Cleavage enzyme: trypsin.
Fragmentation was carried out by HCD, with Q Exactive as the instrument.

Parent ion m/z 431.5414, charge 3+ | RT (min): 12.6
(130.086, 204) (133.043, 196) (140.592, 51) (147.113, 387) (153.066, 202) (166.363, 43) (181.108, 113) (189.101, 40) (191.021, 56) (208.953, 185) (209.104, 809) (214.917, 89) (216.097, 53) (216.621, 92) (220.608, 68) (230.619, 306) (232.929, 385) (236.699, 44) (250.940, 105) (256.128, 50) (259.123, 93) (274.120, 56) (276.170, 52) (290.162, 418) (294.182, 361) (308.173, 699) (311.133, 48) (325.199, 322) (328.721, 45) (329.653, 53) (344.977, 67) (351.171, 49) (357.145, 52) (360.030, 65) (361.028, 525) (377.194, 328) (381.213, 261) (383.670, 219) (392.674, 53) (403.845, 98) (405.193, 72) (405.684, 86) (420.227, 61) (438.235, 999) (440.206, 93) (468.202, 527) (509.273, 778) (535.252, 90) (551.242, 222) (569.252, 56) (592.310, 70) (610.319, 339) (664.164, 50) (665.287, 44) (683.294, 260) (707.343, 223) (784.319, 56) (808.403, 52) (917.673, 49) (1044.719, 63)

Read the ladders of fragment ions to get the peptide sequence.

The precursor at m/z 431.5414 with charge 3+ has a neutral mass of 1291.602 Da.

From the C-terminus, the y series, with water plus one proton (19.018) as its origin:
y1 147.113: +128.095 = K
y2 294.182: +147.069 = F
y3 381.213: +87.031 = S
y4 438.235: +57.022 = G
y5 509.273: +71.038 = A
y6 610.319: +101.046 = T
Last y -> MH+ (whole peptide): 682.29 = a gap (residues unknown)

Reading from the N-terminal end, the b series starts at a proton (1.007):
b2 209.104: +208.097 = a gap that may be A + H (this step gives no order)
b3 308.173: +99.069 = V
b4 468.202: +160.029 = C(+57.02)
b5 569.252: +101.050 = T
b6 683.294: +114.042 = N

These steps get as far as [gap 208.097]VC(+57.02)TNTAGSFK, leaving the gaps open.

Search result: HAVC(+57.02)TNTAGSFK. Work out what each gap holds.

The gap of 208.097 is HA, calculated 208.096.
Whole peptide: calculated 1291.598 Da, measured 1291.602.

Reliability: 99%
Marked peaks:
438.24: y4
209.10: b2
509.27: y5
308.17: b3
468.20: b4
290.16: b3-H2O
147.11: y1
294.18: y2
610.32: y6
381.21: y3
683.29: b6
707.34: y7-NH3
551.24: b5-H2O
383.67: b7-H2O^2
130.09: y1-NH3
133.04: imm C(cam)
181.11: a2
440.21: a4
592.31: y6-H2O
420.23: y4-H2O
569.25: b5
392.67: b7^2
216.10: TN internal
276.17: y2-H2O
665.29: b6-H2O